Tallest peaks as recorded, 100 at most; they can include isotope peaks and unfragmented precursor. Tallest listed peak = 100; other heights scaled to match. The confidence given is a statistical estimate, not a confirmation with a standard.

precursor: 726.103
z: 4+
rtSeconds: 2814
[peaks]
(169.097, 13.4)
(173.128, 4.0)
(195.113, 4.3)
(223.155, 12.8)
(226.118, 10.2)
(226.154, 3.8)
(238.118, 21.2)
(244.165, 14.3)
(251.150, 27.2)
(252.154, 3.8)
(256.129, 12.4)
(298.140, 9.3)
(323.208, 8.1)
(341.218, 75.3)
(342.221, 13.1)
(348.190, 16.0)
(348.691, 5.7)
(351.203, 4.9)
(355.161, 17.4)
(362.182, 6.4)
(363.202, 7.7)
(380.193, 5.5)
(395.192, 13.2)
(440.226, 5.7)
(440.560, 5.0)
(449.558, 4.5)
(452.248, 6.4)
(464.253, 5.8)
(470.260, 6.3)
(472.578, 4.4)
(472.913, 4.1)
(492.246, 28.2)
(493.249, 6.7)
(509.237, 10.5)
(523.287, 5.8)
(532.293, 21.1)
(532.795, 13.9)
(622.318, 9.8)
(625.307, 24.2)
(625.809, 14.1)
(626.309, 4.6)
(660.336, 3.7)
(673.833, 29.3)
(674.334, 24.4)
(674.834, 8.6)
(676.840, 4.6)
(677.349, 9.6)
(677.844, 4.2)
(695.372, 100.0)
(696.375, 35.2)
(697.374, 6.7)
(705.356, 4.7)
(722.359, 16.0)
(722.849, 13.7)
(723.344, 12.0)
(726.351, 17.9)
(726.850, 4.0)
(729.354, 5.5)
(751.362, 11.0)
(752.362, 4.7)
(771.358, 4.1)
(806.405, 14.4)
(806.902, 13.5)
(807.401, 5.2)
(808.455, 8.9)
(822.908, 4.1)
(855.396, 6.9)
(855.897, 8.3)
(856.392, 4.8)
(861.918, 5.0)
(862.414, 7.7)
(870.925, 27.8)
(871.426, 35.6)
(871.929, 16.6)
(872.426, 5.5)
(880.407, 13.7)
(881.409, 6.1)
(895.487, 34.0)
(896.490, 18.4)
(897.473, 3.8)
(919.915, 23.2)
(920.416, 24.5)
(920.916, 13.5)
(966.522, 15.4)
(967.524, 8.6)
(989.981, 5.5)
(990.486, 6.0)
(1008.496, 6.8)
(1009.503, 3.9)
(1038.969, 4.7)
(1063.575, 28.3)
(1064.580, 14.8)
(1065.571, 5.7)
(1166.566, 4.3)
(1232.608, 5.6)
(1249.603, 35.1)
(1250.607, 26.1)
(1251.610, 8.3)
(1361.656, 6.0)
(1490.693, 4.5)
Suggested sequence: HLEELEEKSAT[+79.9663]PPPAEPASLPQEPPK
Reliability: 0.95
Mods: phosphorylation on T11
Molecular formula: C125H198N31O46P
Share of listed intensity explained: 86%
Bond coverage: 17 of 25
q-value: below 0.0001
Taxon: Mus musculus
Order not shown by the fragments: H1-L2, S9-A10, T11-A15, P21-Q22, P25-K26
Ion assignments: y6 at 695.372, y3 at 341.218, b16-H3PO4²⁺+i at 871.426, y6+i at 696.375, b11-H3PO4 at 1249.603, y8 at 895.487, b12-H3PO4²⁺ at 673.833, y10 at 1063.575, internal PPPAE at 492.246, b16-H3PO4²⁺ at 870.925, b2 at 251.150, b11-H3PO4+i at 1250.607, b16²⁺+i at 920.416, b12-H3PO4²⁺+i at 674.334, b11-H3PO4²⁺ at 625.307, b16²⁺ at 919.915, internal PAS-H2O at 238.118, y10²⁺ at 532.293, y8+i at 896.490, internal PQE at 355.161, b16-H3PO4²⁺+2i at 871.929, y6²⁺ at 348.190, b13-H3PO4²⁺ at 722.359, y9 at 966.522, y10+i at 1064.580, b15-H3PO4²⁺ at 806.405, y2 at 244.165, b11-H3PO4²⁺+i at 625.809, y10²⁺+i at 532.795, b7 at 880.407, b16²⁺+2i at 920.916, b15-H3PO4²⁺+i at 806.902, internal PA at 169.097, internal PPAE at 395.192, y3+i at 342.221, a2 at 223.155, internal PAS at 256.129, b6 at 751.362, b4 at 509.237, internal PQ at 226.118, b5 at 622.318, internal PAE at 298.140, y7 at 808.455, b12-H3PO4²⁺+2i at 674.834, y9+i at 967.524, b15²⁺+i at 855.897, b11-H3PO4+2i at 1251.610, y3-H2O at 323.208, internal PPPA at 363.202, b15²⁺ at 855.396, b8 at 1008.496, y6+2i at 697.374, internal PPPAE+i at 493.249, b3-H2O at 362.182, y4-H2O at 452.248, y4 at 470.260, b7+i at 881.409, y10-H2O²⁺ at 523.287, y6²⁺+i at 348.691, b16-H3PO4²⁺+3i at 872.426, b3 at 380.193, b15-H3PO4²⁺+2i at 807.401, b15²⁺+2i at 856.392, b19-NH3²⁺ at 1038.969, b6+i at 752.362, b11-H3PO4²⁺+2i at 626.309, internal PP at 195.113, b10 at 1166.566, b8+i at 1009.503, y2-H2O at 226.154, b2+i at 252.154

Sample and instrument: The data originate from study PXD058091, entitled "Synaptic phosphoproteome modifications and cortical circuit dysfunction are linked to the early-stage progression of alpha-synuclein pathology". Source species: Mus musculus. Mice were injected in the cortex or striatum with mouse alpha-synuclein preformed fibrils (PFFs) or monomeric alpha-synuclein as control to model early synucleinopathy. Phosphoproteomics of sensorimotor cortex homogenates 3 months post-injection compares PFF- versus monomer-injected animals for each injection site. Sample details: strain: C57; material: sensorimotor cortex homogenate; treatment: alpha-synuclein preformed fibrils; time: 3 months post-injection; extract: phosphopeptide enrichment (PolyMAC). Protein digestion was performed with trypsin. Mass spectrometer Orbitrap Fusion Lumos, fragmentation HCD.